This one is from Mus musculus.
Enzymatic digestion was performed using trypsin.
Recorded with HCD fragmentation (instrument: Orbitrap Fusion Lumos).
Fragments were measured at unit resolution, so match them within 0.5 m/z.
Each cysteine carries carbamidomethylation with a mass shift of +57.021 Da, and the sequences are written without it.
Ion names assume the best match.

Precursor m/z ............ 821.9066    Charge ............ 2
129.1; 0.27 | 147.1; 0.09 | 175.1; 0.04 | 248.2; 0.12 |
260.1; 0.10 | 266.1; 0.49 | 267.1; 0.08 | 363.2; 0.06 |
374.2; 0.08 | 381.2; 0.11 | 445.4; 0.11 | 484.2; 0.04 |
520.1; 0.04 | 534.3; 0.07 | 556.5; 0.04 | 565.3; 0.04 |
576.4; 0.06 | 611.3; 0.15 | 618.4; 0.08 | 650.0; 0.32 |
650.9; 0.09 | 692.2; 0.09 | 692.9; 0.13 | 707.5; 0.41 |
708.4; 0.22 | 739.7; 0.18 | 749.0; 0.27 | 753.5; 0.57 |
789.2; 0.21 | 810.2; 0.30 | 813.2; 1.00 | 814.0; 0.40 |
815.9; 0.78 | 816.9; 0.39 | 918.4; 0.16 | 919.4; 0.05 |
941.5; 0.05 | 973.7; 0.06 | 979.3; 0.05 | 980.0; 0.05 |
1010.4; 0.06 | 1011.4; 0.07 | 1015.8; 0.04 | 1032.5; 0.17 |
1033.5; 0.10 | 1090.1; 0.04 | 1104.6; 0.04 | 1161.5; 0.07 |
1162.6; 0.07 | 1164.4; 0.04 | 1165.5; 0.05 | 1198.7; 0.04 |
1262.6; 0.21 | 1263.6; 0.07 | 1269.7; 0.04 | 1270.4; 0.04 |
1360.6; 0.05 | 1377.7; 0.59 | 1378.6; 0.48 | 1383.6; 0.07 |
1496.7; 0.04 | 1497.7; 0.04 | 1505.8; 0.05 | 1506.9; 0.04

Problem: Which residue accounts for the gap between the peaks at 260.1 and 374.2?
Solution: The gap equals 114.1 and corresponds to asparagine (N), which has a residue mass of 114.0.

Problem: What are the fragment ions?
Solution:
- 147.1: y1 +K
- 260.1: y2 +L
- 374.2: y3 +N
- 445.4: y4 +A
- 918.4: y9
- 1032.5: y10 +N
- 1161.5: y11 +E
- 1262.6: y12 +T
- 1377.7: y13 +D
- 1505.8: y14 +K
- 753.5: y14^2
- 266.1: b2 +HK
- 381.2: b3 +D
- 611.3: b5 +TE
- 1010.4: b9
- 1198.7: b11 +TS
- 1269.7: b12 +A
- 1383.6: b13 +N
- 1496.7: b14 +L
- 749.0: b14^2
- 129.1: y1-18
- 1360.6: y13-17
- 248.2: b2-18
- 363.2: b3-18
- 707.5: b6-18
- 813.2: precursor-18^2
- 919.4: y9+i
- 1033.5: y10+i
- 1263.6: y12+i
- 1378.6: y13+i
- 1497.7: b14+i
- 1506.9: y14+i

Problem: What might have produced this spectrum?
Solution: HKDTENSPTTSANLK [high]

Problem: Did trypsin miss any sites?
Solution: Yes, 1; the enzyme did not cut after K2.

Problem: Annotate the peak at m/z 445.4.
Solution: At m/z 445.4 the ion is y4, which denotes the last 4 residues (ANLK), charge 1+.

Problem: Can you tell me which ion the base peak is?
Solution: Ion: precursor-18^2. m/z: 813.2. Corresponds to the whole peptide after loss of water.